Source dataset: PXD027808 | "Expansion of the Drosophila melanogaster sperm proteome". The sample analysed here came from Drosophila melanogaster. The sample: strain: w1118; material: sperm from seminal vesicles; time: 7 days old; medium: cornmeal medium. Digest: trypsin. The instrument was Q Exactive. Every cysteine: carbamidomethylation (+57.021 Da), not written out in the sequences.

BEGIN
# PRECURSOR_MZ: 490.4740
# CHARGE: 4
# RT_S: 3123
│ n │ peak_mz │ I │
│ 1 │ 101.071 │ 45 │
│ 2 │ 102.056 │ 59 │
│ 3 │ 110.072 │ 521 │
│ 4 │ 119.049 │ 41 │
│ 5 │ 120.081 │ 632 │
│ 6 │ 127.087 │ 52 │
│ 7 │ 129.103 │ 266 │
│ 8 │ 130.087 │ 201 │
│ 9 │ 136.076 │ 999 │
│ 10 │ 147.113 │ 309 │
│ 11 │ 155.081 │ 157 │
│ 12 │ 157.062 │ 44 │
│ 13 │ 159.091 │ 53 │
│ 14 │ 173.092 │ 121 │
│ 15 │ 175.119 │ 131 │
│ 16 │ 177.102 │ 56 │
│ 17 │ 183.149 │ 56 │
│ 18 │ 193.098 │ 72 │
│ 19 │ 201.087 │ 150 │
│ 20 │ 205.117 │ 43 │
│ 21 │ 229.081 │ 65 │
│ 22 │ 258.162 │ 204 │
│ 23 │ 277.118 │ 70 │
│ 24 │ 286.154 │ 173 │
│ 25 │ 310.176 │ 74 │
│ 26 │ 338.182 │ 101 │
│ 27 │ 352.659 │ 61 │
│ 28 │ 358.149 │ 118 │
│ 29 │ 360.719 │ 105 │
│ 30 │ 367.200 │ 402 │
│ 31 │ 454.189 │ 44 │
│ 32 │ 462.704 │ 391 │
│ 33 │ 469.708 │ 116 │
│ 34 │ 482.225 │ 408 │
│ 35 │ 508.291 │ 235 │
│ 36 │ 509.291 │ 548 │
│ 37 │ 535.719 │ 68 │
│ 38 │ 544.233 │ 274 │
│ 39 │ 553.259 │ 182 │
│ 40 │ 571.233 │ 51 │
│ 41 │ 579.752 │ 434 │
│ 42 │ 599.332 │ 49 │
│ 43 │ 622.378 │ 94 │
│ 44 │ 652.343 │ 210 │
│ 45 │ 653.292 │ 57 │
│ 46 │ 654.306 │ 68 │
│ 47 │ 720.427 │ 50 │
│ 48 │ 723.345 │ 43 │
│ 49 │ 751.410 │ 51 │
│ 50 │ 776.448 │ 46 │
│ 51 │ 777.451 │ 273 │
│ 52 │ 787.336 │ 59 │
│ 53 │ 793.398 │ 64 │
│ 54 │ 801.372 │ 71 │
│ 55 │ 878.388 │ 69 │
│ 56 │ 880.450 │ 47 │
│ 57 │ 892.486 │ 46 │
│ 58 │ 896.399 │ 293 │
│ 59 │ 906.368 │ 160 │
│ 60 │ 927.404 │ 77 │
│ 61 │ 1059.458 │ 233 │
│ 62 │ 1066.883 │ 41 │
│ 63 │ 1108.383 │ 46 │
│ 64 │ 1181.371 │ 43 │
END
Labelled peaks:
101.071  immonium Q
102.056  immonium E
110.072  immonium H
120.081  immonium F
129.103  y1-H2O
130.087  y1-NH3
136.076  immonium Y
147.113  y1
155.081  int(TA-H2O)
173.092  int(TA)
193.098  a2
201.087  int(AE)
310.176  y2
358.149  b3
367.200  y3
454.189  b8-NH3++
462.704  b8++
482.225  y4
535.719  b9-NH3++
544.233  b9++
553.259  y5
571.233  b10-NH3++
579.752  b10++
653.292  b11++
654.306  y6
787.336  b7
801.372  y7
906.368  b8-H2O
Candidate: YGHQAETHYAFTADGYK - 99%
Modified residues: none | Calculated mass: 1957.8595 Da | Mass error: +3.8 ppm | Intensity explained: 62% | Protein's organism: Drosophila melanogaster | Precursor neutral mass: 1957.867 Da | Stretches of unproven order: Y1-H3, Q4-T7